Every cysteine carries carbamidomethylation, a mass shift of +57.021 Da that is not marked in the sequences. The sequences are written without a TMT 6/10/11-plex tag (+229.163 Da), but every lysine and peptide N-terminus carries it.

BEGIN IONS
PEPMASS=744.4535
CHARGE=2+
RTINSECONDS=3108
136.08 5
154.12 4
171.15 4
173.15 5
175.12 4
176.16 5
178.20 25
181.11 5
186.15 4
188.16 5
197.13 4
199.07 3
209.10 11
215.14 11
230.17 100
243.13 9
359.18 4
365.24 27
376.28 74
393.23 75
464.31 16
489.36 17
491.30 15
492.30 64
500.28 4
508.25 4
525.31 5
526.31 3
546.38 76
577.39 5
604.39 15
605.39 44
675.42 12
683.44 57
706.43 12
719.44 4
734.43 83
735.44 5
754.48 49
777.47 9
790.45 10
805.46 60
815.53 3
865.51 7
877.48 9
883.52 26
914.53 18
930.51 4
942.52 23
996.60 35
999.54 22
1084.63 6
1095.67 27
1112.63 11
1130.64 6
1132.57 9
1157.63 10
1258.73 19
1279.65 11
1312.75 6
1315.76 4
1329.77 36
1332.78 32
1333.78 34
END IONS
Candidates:
#1 YVLEAHGLK (0.99)
Modified residues: only the fixed ones
Chemical formula: C64[13C]8H116N14[15N]2O17
Calculated monoisotopic mass: 1486.8913 Da
Mass error: +0.7 ppm
Explained intensity: 76%
Cleavages seen: 8 of 8
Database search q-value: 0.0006
Source protein: Histidine ammonia-lyase (Hal, P35492)
Location: 285-293
Taxon: Mus musculus
Order taken from the database: none
Ion assignments: 376.28 = y1 | 489.36 = y2 | 546.38 = y3 | 683.44 = y4 | 754.48 = y5 | 883.52 = y6 | 996.60 = y7 | 1095.67 = y8 | 393.23 = b1 | 492.30 = b2 | 605.39 = b3 | 734.43 = b4 | 805.46 = b5 | 942.52 = b6 | 999.54 = b7 | 500.28 = b7^2 | 1112.63 = b8 | 865.51 = y6-18 | 365.24 = a1 | 464.31 = a2 | 577.39 = a3 | 706.43 = a4 | 777.47 = a5 | 914.53 = a6 | 1084.63 = a8 | 735.44 = parent-18^2 | 181.11 = int AH-28 | 209.10 = int AH | 215.14 = int LE-28 | 243.13 = int LE | 136.08 = immonium Y | 230.17 = whole tag

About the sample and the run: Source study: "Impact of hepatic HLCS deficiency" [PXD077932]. Taxonomy: Mus musculus. Recorded for this sample: run type: fraction series; material: liver; genotype: Hlcs floxed; time: 24 h fasted; tmt mix: eGFP-injected control and iCre-injected Hlcs liver knockout; fraction: 11. The digestion used trypsin. The instrument was Orbitrap Fusion Lumos, and the fragmentation method was HCD.